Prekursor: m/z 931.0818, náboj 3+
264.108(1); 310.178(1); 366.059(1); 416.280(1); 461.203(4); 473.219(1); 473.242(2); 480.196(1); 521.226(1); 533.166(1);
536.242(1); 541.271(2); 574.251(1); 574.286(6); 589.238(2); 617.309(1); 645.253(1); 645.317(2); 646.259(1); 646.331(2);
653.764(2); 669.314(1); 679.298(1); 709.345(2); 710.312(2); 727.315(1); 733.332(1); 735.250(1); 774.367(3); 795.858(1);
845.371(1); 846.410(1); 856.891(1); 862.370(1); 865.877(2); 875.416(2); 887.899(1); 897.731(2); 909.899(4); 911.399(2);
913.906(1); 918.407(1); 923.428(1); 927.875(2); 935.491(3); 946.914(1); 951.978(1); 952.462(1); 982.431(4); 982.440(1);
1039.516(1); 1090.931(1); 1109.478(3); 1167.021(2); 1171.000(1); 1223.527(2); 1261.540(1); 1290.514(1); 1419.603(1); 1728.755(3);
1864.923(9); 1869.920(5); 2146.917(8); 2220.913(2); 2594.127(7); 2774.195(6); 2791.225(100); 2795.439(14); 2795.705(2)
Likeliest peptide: TPFDLAEC[Carbamidomethyl]ENELIGGYHTEYSSMK, good, 90%
Modified residues: carbamidomethylation on C8; Molecular formula: C121H179N29O43S2; Calculated monoisotopic mass: 2790.2153 Da; Explained intensity: 53%; Cleavages seen: 8 of 23; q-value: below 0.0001; Protein match: NADH-quinone oxidoreductase subunit H (nuoH, A5FKK0); Protein positions: 215-238; Organism: Flavobacterium johnsoniae
Explained peaks:
* 845.371 = y7+
* 982.431 = y8+ +H
* 2146.917 = y18+
* 1109.478 = y19++ +A
* 1223.527 = y21++ +DL
* 461.203 = b4+
* 574.286 = b5+ +L
* 645.317 = b6+ +A
* 774.367 = b7+ +E
* 1419.603 = b12+
* 2791.225 = precursor+

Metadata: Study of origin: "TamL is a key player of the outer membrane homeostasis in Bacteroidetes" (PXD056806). In terms of species, the sample is from Flavobacterium johnsoniae. Recorded for this sample: medium: CYE medium. The protein sample was treated with trypsin for digestion. Instrument = timsTOF Pro.